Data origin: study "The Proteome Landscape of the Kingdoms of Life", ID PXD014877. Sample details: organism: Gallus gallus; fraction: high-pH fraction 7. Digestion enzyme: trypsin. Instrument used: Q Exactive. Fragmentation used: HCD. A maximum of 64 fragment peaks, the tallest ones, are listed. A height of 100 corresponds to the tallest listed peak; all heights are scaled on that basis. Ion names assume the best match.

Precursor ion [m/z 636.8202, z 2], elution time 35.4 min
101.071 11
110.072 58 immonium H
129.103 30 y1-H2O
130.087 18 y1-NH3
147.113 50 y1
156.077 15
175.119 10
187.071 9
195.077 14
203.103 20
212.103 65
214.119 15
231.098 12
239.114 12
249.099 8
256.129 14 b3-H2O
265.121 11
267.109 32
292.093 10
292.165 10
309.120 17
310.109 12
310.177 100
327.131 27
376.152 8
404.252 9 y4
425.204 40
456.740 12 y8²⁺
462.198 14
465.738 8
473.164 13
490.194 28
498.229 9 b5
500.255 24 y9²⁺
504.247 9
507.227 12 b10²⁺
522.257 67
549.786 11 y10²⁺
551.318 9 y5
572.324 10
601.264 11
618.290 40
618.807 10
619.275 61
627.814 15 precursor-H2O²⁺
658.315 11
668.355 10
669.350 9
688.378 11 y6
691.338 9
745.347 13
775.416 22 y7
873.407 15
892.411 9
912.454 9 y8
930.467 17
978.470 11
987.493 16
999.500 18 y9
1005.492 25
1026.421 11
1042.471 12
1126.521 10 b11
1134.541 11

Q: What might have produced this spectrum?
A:
- SSVSHSHFSGLK	99%

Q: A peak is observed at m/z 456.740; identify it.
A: m/z 456.740 represents y8²⁺, namely the last 8 residues (HSHFSGLK), charge 2+.

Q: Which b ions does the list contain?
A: b5, b10 and b11.

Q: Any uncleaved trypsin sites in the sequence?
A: It has none.

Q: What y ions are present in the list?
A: y1, y4, y5, y6, y7, y8, y9 and y10.